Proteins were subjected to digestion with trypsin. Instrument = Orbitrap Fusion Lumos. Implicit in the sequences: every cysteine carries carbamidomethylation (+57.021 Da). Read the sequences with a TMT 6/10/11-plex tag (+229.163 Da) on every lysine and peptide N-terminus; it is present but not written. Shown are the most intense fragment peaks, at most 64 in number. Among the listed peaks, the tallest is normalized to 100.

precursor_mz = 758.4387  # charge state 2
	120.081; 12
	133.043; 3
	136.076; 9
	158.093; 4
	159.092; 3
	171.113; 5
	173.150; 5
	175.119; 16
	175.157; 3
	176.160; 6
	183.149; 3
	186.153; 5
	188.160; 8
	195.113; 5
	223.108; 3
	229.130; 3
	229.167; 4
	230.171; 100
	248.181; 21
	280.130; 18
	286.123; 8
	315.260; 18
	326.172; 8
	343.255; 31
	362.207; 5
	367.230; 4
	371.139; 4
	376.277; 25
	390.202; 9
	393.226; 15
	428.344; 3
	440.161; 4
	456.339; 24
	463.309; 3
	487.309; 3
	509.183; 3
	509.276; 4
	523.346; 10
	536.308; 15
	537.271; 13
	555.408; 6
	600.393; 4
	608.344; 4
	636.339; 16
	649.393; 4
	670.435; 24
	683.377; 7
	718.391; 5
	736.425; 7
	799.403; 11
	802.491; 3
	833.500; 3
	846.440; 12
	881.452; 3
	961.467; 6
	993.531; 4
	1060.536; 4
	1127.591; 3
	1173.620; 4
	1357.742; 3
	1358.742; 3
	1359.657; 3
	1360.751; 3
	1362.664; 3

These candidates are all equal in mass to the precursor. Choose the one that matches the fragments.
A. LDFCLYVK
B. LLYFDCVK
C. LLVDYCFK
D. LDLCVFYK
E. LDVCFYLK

LLVDYCFK, choice C.

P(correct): 99%
Labelled peaks: 230.171 [tag ion] | 343.255 [b1] | 376.277 [y1] | 456.339 [b2] | 670.435 [b4] | 315.260 [a1] | 846.440 [y4] | 120.081 [imm(F)] | 523.346 [y2] | 136.076 [imm(Y)] | 683.377 [y3] | 961.467 [y5] | 555.408 [b3] | 1173.620 [y7] | 1060.536 [y6] | 993.531 [b6] | 428.344 [a2] | 833.500 [b5] | 133.043 [imm(C(cam))]